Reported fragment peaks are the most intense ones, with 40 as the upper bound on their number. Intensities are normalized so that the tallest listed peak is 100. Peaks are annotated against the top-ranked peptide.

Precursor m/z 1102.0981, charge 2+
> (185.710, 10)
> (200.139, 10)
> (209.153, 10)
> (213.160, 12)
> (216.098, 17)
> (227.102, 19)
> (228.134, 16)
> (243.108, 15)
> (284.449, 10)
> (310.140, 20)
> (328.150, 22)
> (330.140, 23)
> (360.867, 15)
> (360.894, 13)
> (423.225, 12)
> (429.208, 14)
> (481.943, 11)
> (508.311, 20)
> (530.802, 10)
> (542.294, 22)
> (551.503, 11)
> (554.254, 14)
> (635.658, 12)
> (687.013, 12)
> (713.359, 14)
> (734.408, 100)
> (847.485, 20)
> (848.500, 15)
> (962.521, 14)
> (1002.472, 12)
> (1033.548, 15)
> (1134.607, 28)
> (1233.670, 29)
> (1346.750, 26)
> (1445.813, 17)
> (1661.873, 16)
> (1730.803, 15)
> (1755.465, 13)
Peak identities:
200.139 internal NL-CO
213.160 internal VI
216.098 internal SQ
227.102 internal PE
228.134 internal NL
243.108 internal QN
310.140 internal PET-H2O
328.150 internal PET
330.140 internal SQN
429.208 b4
508.311 y4
542.294 b5
734.408 y6
847.485 y7
962.521 y8
1033.548 y9
1134.607 y10
1233.670 y11
1346.750 y12
1445.813 y13
1661.873 y15
Sequence: VSQNLESVIVTADLPETIFK
Reliability: 99%
Bond coverage: 11 of 19
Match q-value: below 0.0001
Protein match: DUF3352 domain-containing protein (CT1613, Q8KC16)
Order taken from the database: V1-N4, E6-S7, P15-E16, T17-K20

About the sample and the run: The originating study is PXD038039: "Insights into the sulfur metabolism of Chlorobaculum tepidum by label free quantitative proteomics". The origin of the sample is Chlorobaculum tepidum TLS. Experimental condition: material: whole cell lysate; time: 20 hours post incubation. Proteolysis was carried out with trypsin. These are HCD spectra.